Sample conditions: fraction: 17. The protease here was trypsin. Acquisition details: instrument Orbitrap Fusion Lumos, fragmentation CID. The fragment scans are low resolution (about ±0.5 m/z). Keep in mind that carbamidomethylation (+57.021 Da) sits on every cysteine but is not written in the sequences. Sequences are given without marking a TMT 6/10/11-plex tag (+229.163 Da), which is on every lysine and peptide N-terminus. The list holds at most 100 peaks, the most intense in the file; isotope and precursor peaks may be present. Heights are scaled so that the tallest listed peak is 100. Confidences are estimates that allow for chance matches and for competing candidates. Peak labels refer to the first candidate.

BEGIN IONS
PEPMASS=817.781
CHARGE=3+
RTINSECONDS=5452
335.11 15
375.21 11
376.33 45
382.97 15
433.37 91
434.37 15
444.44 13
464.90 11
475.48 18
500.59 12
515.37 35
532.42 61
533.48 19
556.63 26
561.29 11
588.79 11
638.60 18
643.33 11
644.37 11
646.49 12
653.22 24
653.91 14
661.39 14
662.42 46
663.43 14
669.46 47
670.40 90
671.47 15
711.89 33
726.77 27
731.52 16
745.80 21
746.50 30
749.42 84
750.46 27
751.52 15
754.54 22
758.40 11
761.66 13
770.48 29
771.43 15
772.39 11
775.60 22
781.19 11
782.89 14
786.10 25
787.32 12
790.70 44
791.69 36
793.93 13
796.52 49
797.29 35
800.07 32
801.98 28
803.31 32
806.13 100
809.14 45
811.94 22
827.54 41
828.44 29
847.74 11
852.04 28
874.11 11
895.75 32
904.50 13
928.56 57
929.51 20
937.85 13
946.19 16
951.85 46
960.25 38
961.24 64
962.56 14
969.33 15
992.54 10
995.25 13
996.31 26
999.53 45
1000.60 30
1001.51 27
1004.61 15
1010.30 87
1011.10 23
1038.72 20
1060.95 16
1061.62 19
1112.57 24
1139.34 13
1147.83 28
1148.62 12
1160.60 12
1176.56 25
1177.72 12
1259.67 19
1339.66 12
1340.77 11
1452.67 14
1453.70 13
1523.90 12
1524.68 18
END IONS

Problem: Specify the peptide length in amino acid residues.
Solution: It has 19 residues.

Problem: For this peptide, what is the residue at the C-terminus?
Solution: Lysine [K].

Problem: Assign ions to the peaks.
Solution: y2+ = 433.37; b10++ = 670.40; b17++ = 1010.30; b5+ = 749.42; y3+ = 532.42; y7+ = 928.56; y4+ = 669.46; b4+ = 662.42; y8+ = 999.53; y1+ = 376.33; y6+ = 827.54; b3+ = 515.37; y13++ = 803.31; y15++ = 895.75; y8+ iso1 = 1000.60; y5+ = 770.48; y14++ = 852.04; b5+ iso1 = 750.46; b9+ = 1176.56; p-H2O+++ = 811.94; y7+ iso1 = 929.51; b18++ = 1038.72; y3+ iso1 = 533.48; y10++ = 638.60; y17++ = 1004.61; y16++ = 969.33; y5+ iso1 = 771.43; y2+ iso1 = 434.37; b10-H2O++ = 661.39; b4+ iso1 = 663.43; b2+ = 444.44; b10+ = 1339.66; b12+ = 1523.90; b9+ iso1 = 1177.72; b4-H2O+ = 644.37; b9++ = 588.79; b10+ iso1 = 1340.77; y7++ = 464.90

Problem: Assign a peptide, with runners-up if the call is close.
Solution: TLAFSPDSQYLATGTHVGK
Assignment confidence: 0.99

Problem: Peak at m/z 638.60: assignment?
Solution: m/z 638.60 represents y10++, namely the last 10 residues (YLATGTHVGK), charge 2+.